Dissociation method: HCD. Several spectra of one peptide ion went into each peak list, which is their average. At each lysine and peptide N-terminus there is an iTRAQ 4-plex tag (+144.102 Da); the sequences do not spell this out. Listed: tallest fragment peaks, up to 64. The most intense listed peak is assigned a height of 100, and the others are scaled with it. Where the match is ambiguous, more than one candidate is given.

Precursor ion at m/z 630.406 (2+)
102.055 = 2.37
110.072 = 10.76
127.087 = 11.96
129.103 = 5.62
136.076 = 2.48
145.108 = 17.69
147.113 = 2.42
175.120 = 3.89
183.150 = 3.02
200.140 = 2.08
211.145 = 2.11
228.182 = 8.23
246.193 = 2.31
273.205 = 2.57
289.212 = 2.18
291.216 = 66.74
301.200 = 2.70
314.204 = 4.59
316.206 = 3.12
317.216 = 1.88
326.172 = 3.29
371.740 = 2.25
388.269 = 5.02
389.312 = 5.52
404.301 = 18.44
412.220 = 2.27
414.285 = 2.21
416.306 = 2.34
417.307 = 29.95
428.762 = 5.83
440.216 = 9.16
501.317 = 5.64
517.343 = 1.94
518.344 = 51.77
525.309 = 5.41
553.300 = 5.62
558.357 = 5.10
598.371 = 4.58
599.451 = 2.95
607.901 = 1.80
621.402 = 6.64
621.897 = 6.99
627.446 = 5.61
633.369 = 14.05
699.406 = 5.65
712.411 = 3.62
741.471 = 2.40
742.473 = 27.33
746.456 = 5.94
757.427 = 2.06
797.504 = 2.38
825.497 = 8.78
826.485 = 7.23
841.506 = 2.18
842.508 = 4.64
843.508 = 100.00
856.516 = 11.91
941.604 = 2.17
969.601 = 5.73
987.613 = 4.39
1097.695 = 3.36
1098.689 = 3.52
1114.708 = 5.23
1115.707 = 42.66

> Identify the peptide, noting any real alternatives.
  KPLDNIK (near certain, 99%)

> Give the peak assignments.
[(291.216, "y1"), (404.301, "y2"), (518.344, "y3"), (633.369, "y4"), (746.456, "y5"), (843.508, "y6"), (417.307, "b1"), (627.446, "b3"), (742.473, "b4"), (371.740, "b4 2+"), (856.516, "b5"), (428.762, "b5 2+"), (969.601, "b6"), (273.205, "y1-H2O"), (501.317, "y3-NH3"), (825.497, "y6-H2O"), (826.485, "y6-NH3"), (389.312, "a1"), (599.451, "a3"), (941.604, "a6"), (621.402, "parent-H2O 2+"), (621.897, "parent-NH3 2+"), (183.150, "internal PL-CO"), (211.145, "internal PL"), (326.172, "internal PLD"), (440.216, "internal PLDN"), (553.300, "internal PLDNI"), (145.108, "tag ion")]

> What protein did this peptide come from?
Merozoite surface protein 1 (MSP1, Q8I0U8), residues 241 to 247.

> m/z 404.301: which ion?
m/z: 404.301 | Ion: y2 | Description: the last 2 residues (IK), charge 1+

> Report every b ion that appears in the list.
b1, b3, b4, b5 and b6.